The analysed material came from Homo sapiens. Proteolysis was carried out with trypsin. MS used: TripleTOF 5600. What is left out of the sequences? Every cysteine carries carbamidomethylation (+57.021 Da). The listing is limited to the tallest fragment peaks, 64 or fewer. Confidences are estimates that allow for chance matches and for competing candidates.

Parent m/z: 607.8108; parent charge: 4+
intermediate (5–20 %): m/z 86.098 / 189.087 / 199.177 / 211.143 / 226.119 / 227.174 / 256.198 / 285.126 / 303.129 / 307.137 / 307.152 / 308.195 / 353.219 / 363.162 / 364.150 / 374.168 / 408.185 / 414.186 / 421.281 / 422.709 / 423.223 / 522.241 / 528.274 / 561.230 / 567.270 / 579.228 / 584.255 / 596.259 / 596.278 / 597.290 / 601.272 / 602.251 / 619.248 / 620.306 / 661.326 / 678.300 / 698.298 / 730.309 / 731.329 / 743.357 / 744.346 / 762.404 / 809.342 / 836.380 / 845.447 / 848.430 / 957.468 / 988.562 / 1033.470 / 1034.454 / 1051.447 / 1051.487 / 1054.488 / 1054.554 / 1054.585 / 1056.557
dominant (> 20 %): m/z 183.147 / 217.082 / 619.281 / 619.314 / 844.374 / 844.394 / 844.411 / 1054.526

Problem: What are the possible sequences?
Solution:
1. SEFSQVASNTIPLPLPQPNTCK, probability 0.99

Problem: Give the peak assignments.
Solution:
408.185  y3
522.241  y4
619.281  y5
844.394  y7
422.709  y7^2
957.468  y8
1054.526  y9
217.082  b2
364.150  b3
678.300  b6
836.380  b8
1051.487  b10
601.272  y5-H2O
602.251  y5-NH3
730.309  y6-NH3
414.186  y7-NH3^2
561.230  b5-H2O
731.329  b7-H2O
1033.470  b10-H2O
1034.454  b10-NH3
189.087  a2
183.147  IP-CO internal
211.143  IP internal
226.119  PQ internal
303.129  SNT internal
308.195  PLP internal
363.162  FSQ internal
374.168  ASNT internal
421.281  IPLP internal
86.098  immonium L/I

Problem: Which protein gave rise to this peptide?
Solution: Fibulin-2 (FBLN2, P98095), residues 663 to 684.

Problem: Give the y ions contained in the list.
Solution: y3, y4, y5, y7, y8 and y9.